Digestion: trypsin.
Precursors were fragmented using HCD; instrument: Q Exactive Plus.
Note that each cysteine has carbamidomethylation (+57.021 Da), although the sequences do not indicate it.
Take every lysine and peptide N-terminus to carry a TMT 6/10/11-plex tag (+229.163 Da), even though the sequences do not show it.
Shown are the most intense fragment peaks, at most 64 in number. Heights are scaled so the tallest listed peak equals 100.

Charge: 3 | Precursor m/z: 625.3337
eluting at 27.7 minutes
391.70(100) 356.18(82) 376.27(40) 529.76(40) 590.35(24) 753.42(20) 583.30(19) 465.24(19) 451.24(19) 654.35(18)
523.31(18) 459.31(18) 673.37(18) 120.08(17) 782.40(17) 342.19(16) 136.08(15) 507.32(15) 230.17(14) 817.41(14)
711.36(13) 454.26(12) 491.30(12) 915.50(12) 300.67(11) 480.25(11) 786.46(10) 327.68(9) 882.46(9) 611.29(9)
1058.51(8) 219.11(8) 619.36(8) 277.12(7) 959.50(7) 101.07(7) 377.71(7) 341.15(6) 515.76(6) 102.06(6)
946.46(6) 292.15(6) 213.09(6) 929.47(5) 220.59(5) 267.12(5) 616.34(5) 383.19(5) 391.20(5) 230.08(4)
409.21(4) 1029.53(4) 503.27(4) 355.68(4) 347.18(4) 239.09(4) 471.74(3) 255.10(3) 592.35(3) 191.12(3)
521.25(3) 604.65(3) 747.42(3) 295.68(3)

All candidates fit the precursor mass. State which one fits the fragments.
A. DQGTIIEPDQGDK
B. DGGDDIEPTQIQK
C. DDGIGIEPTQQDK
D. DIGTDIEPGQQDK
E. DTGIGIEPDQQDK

Candidate E.

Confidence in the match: firm
Annotation:
101.07 imm(Q)
102.06 imm(E)
230.17 tag ion
376.27 y1
471.74 y6-NH3 2+
480.25 y6 2+
491.30 y2
503.27 b3
619.36 y3
673.37 b5
747.42 y4
786.46 b6
915.50 b7
959.50 y6
Further peaks fit a co-eluting peptide: SHEQAFEYMM(+15.99)K (3+), giving b2 454.26, y2 523.31, b3 583.30, y3 654.35, b4 711.36, b5 782.40, y4 817.41, b6 929.47, y5 946.46, b7 1058.51